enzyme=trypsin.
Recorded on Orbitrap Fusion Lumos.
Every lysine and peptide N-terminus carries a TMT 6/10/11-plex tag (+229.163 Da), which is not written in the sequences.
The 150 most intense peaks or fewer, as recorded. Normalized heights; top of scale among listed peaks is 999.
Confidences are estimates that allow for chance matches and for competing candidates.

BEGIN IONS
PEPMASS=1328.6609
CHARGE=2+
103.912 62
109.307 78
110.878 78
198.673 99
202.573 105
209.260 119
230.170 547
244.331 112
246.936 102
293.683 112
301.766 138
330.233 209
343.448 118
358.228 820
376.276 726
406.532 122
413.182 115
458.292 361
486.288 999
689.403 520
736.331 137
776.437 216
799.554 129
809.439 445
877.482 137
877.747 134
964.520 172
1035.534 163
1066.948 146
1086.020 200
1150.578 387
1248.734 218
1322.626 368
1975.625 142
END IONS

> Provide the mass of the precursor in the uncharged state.
2655.307 Da, where the mass equals 2 times (m/z − 1.00728).

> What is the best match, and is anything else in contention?
QQPPEPEWIGDGESTSPTDK
Match confidence: 99%
Runners-up: none

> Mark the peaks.
230.17 whole tag, 330.23 a1, 358.23 b1, 376.28 y1, 413.18 PEW internal, 458.29 a2, 486.29 b2, 689.40 y4, 736.33 PPEPEW internal, 776.44 y5, 809.44 b5, 877.48 y6, 964.52 y7, 1035.53 b7, 1086.02 y18^2+, 1150.58 y9, 1322.63 y11

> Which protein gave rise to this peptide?
ATP-binding cassette sub-family F member 1 (ABCF1, A0A8C0MNP2), residues 7 to 26.

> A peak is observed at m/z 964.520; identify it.
It is y7 at m/z 964.520: the last 7 residues (STSPTDK), charge 1+.

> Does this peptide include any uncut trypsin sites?
Zero missed sites.